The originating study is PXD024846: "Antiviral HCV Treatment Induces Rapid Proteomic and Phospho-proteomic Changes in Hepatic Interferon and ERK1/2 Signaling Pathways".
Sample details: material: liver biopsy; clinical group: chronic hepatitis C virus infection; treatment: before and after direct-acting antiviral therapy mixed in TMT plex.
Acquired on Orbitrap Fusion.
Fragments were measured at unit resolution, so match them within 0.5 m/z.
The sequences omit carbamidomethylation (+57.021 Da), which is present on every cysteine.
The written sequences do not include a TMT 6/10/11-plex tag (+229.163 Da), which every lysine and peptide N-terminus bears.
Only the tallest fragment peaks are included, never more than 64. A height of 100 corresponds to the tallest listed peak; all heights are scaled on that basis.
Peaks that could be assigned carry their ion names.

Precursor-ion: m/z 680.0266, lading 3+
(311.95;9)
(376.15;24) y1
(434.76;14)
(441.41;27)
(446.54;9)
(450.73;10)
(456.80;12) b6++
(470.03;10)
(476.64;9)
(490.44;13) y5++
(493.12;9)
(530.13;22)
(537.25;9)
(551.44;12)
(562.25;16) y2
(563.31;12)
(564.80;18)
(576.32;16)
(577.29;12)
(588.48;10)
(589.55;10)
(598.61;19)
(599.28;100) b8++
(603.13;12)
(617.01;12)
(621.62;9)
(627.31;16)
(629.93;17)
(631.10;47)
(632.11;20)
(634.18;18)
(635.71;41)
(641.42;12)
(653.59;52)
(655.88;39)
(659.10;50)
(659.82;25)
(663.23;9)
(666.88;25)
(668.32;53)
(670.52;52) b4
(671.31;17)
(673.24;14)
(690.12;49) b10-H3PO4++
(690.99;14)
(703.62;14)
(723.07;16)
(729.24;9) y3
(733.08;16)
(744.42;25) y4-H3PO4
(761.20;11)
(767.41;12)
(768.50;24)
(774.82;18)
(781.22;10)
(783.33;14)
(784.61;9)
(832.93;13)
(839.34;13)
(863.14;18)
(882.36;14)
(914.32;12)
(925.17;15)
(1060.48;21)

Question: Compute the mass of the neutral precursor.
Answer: M = (m/z − 1.00728) × 3 = 2037.058 Da.

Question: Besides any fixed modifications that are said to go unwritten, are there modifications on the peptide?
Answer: Yes. What should be reported: phosphorylation on S10.

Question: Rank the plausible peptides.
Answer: NVNIQNFHIS[Phospho]WK (confident, 99%)